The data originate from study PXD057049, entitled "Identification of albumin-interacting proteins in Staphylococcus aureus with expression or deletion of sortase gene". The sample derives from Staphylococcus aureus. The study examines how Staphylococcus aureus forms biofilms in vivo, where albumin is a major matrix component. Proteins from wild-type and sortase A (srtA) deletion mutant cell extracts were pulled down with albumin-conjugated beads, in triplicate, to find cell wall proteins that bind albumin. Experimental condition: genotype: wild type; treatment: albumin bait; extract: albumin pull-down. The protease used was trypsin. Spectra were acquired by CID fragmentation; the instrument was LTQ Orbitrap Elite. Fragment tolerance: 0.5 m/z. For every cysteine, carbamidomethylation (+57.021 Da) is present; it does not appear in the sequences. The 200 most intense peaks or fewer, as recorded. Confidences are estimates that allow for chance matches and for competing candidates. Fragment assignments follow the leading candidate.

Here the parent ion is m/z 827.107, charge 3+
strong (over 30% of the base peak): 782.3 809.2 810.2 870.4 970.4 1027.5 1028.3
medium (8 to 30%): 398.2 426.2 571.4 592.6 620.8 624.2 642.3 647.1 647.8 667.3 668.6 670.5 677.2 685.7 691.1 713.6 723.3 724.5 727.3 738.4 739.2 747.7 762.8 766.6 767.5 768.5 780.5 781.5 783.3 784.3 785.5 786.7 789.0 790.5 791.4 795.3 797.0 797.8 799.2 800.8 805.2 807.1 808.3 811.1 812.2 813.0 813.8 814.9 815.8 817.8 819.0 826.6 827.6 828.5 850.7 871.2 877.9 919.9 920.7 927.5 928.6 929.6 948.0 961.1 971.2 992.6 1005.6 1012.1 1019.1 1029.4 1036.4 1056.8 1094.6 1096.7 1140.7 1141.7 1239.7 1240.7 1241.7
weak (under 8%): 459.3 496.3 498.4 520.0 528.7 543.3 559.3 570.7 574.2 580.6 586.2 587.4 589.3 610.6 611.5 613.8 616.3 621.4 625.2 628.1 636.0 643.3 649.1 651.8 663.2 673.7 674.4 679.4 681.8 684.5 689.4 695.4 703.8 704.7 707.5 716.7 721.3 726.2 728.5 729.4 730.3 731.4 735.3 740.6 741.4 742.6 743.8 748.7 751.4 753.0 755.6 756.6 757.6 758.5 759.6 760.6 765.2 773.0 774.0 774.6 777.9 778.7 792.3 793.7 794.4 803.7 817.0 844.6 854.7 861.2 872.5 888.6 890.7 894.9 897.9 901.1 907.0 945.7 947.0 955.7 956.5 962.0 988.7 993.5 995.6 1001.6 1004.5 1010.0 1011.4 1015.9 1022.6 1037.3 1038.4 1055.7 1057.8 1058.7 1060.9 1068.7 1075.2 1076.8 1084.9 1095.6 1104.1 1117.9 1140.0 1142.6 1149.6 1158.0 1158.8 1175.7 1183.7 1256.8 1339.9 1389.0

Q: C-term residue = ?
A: Lysine, K.

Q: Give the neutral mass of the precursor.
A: The calculation (m/z − 1.00728) × 3 returns 2478.299 Da.

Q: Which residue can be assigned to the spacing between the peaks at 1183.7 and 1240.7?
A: gap=57.0; residue=glycine (G); residue mass=57.0

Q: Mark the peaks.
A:
398.2  a4+
426.2  b4+
496.3  y4+
624.2  b6-H2O+ or b19+++
642.3  b6+
667.3  y6+
670.5  y13++
723.3  b7-H2O+
724.5  b7-H2O+ isotope
780.5  y7+
850.7  b17++
870.4  y17++
919.9  y18++
927.5  y8+
928.6  y8+ isotope
970.4  y19++
992.6  b20++
1027.5  b10+
1036.4  b21++
1055.7  y9+
1183.7  y11+
1239.7  b12+
1240.7  y12+
1339.9  y13+

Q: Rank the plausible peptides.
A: {"(pyro)-QAGWDTVSKAIVGGAKFIGNSYVK": 0.99}

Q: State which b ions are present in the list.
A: b4, b6, b10, b12, b17, b20 and b21.

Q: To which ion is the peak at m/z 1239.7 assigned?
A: Peak at m/z 1239.7, assigned b12+: the first 12 residues (QAGWDTVSKAIV), charge 1+.

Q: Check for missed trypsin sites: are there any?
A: The peptide has 2, after K9 and K16.